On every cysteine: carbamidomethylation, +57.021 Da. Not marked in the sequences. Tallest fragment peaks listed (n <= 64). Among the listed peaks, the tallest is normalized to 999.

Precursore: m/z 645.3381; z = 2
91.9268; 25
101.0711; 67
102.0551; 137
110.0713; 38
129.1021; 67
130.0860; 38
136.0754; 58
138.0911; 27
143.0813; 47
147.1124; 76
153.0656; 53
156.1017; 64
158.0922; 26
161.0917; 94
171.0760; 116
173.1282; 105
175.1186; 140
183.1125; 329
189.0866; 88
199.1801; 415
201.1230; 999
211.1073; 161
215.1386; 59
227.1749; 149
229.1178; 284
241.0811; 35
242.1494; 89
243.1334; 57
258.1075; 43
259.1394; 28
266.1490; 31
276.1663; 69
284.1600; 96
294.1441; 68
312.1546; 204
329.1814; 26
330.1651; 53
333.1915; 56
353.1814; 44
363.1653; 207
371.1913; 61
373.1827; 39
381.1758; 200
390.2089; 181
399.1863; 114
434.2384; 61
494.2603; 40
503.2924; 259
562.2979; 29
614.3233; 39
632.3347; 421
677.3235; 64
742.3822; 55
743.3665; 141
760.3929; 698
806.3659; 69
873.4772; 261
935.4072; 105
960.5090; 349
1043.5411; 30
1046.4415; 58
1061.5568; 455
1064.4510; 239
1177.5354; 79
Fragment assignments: 175.1186 y1 +R | 276.1663 y2 +T | 390.2089 y3 +N | 503.2924 y4 +L | 632.3347 y5 +E | 760.3929 y6 +Q | 873.4772 y7 +L | 960.5090 y8 +S | 1061.5568 y9 +T | 229.1178 b2 +EV | 330.1651 b3 +T | 158.0922 y1-NH3 | 259.1394 y2-NH3 | 373.1827 y3-NH3 | 614.3233 y5-H2O | 742.3822 y6-H2O | 743.3665 y6-NH3 | 1043.5411 y9-H2O | 211.1073 b2-H2O | 312.1546 b3-H2O | 399.1863 b4-H2O | 102.0551 a1 | 201.1230 a2 | 161.0917 int TS-CO | 171.0760 int TS-H2O | 189.0866 int TS | 215.1386 int EL-CO | 242.1494 int LQ | 243.1334 int EL | 258.1075 int QE | 329.1814 int SLQ | 353.1814 int LQE-H2O | 371.1913 int LQE | 101.0711 Q immonium
Plausible peptides:
#1 EVTSLQELNTR - confident
Mods: none; Calculated monoisotopic mass: 1288.6623 Da; Error: -0.5 ppm; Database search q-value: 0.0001; Source protein: Serine--tRNA ligase (serS, B5Y8D8); Protein's organism: Coprothermobacter proteolyticus; Neutral mass: 1288.662 Da; Order not shown by the fragments: E1-V2

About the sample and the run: Recorded for this sample: organism: SEM1b microbial consortium (Ruminiclostridium thermocellum, Coprothermobacter proteolyticus, Methanothermobacter thermautotrophicus and others); material: cells from culture; medium: spruce cellulose medium; time: 18 h. Digestion was done with trypsin. The instrument in this experiment was Q Exactive; ions were fragmented by HCD.